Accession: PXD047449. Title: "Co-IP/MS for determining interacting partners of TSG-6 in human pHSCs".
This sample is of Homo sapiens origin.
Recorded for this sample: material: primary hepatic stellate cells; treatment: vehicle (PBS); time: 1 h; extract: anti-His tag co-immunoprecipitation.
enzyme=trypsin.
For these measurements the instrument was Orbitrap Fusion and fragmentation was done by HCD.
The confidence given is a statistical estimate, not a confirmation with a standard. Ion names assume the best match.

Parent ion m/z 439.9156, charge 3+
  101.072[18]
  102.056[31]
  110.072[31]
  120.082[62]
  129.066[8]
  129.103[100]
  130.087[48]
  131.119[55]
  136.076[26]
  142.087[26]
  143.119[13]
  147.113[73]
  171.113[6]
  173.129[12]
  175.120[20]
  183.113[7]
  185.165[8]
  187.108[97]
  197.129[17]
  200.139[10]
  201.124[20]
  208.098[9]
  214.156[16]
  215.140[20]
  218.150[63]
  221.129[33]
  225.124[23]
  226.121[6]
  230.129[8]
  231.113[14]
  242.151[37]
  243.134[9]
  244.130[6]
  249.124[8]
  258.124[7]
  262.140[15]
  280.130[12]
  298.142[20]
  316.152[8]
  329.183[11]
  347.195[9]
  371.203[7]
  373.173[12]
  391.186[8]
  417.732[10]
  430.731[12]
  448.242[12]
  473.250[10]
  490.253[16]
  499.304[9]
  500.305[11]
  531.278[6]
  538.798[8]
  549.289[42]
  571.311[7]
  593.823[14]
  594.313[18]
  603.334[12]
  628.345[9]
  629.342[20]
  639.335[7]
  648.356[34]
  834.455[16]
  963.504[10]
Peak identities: 147.113 is y1 +K | 218.150 is y2 +A | 347.195 is y3 +E | 448.242 is y4 +T | 549.289 is y5 +T | 648.356 is y6 +V | 834.455 is y7 +K(cm) | 417.732 is y7(2+) | 963.504 is y8 +E | 538.798 is y9(2+) +L | 242.151 is b2 +LQ | 129.103 is y1-H2O | 130.087 is y1-NH3 | 200.139 is y2-H2O | 201.124 is y2-NH3 | 329.183 is y3-H2O | 531.278 is y5-H2O | 473.250 is y8-H2O(2+) | 593.823 is y10-H2O(2+) | 594.313 is y10-NH3(2+) | 225.124 is b2-NH3 | 214.156 is a2 | 101.072 is Q immonium | 102.056 is E immonium
ID: LQLEK(cm)VTTEAK [0.75]